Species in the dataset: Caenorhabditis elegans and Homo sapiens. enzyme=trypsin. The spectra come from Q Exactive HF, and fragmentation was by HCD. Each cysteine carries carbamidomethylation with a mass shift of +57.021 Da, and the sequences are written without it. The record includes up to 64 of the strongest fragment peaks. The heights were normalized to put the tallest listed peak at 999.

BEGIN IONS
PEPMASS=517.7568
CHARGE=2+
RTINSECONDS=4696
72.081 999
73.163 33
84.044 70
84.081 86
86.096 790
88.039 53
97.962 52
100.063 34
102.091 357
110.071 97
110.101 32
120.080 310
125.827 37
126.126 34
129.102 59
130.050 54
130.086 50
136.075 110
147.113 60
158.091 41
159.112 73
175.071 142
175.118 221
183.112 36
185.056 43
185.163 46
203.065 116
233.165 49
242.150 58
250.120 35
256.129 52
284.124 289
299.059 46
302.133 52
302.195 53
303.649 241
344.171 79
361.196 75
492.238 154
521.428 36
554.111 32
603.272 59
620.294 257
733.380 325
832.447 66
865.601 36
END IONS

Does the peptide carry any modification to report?
Nope.

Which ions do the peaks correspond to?
y1	175.118
y2	361.196
y3	492.238
y4	620.294
y5	733.380
y6	832.447
b2	203.065
b3	302.133
y1-NH3	158.091
y2-NH3	344.171
y4-NH3	603.272
b2-H2O	185.056
b3-H2O	284.124
a1	88.039
a2	175.071
internal-LQ	242.150
imm(V)	72.081
imm(Q-NH3)	84.044
imm(L/I)	86.096

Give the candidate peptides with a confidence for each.
DSVLQMWR
Conf.: firm

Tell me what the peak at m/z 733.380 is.
The ion at m/z 733.380 is y5, corresponding to the last 5 residues (LQMWR), charge 1+.

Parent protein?
Transmembrane protein 177 (TMEM177, Q53S58, Homo sapiens), residues 296 to 303.

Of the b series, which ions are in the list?
b2 and b3.

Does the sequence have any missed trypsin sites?
Zero missed sites.